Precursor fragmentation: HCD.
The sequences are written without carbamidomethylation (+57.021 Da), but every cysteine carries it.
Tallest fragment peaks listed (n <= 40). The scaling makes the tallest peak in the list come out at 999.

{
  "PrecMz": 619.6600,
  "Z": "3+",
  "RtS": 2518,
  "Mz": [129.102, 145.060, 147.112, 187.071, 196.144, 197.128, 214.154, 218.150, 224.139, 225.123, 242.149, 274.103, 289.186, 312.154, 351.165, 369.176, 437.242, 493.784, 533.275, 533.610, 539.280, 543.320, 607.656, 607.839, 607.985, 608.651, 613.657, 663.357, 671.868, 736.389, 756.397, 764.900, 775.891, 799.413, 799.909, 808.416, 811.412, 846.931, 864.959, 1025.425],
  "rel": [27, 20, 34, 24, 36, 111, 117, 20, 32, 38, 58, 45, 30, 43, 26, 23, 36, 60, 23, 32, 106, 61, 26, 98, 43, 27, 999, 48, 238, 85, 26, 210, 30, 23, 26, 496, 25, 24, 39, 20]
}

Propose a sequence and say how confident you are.
QLSGEQEVLRGELEAAK (confidence 0.99)

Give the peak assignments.
- 147.112: y1
- 218.150: y2
- 289.186: y3
- 437.242: y8(2+)
- 493.784: y9(2+)
- 543.320: y10(2+)
- 607.839: y11(2+)
- 671.868: y12(2+)
- 736.389: y13(2+)
- 764.900: y14(2+)
- 808.416: y15(2+)
- 539.280: y15(3+)
- 864.959: y16(2+)
- 242.149: b2
- 129.102: y1-18
- 663.357: y12-17(2+)
- 799.413: y15-18(2+)
- 799.909: y15-17(2+)
- 224.139: b2-18
- 225.123: b2-17
- 312.154: b3-17
- 369.176: b4-17
- 775.891: b14-18(2+)
- 811.412: b15-18(2+)
- 846.931: b16-18(2+)
- 214.154: a2
- 613.657: p-18(3+)
- 145.060: internal SG
- 187.071: internal GE
- 274.103: internal SGE